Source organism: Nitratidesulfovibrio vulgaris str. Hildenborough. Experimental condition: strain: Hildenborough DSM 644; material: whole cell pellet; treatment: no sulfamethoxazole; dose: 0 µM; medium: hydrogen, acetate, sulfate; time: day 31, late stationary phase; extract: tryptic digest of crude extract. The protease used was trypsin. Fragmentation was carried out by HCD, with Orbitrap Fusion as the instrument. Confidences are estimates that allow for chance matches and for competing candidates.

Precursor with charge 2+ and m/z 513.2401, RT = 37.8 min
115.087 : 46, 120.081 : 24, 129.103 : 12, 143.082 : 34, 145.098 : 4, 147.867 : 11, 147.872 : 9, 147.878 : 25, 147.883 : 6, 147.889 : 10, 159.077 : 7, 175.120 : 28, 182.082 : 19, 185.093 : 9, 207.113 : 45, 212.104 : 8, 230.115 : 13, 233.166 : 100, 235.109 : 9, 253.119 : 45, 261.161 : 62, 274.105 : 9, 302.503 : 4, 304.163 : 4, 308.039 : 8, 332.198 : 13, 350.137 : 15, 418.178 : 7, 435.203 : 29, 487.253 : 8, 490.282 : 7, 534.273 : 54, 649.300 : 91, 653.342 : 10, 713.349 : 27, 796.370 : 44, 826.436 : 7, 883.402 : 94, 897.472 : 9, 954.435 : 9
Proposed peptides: {"AASFDVMER": "near certain, 99%"}
Modifications: none
Elemental formula: C43H68N12O15S
Theoretical neutral mass: 1024.4648 Da
Precursor mass error: +0.8 ppm
Backbone bonds with an ion: 8 of 8
Stretches of unproven order: none
Explained peaks:
ion	m/z
y1	175.12
y2	304.16
y3	435.20
y4	534.27
y5	649.30
y6	796.37
y7	883.40
y8	954.44
b2	143.08
b3	230.12
y3-NH3	418.18
b3-H2O	212.10
a2	115.09
int AS	159.08
int SF-CO	207.11
int SF	235.11
int SFD	350.14
imm. F	120.08